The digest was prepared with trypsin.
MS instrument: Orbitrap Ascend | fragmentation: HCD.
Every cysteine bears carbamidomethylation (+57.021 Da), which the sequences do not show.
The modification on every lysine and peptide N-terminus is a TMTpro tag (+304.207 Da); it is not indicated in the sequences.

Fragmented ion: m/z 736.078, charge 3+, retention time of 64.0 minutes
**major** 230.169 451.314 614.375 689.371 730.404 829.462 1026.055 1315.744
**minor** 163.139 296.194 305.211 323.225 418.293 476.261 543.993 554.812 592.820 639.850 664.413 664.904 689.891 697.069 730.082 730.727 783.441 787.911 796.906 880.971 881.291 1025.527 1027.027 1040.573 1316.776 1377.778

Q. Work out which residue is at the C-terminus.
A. Lysine [K].

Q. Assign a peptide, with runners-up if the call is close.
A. LREFEEGLVSQYK 0.99

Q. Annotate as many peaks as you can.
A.
intact tag	305.211
b1	418.293
y1	451.314
y2	614.375
b8++	639.850
parent-NH3+++	730.404
b11-H2O++	787.911
y4	829.462

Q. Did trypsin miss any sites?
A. 1, C-terminal to R2.

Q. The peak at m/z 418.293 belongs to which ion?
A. m/z 418.293 is assigned as b1, that is, the first residue (L), charge 1+.

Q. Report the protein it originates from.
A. Nucleolar complex protein 3 homolog (NOC3L, Q8WTT2, Homo sapiens), residues 294 to 306 (other genes whose proteins hold it: 1).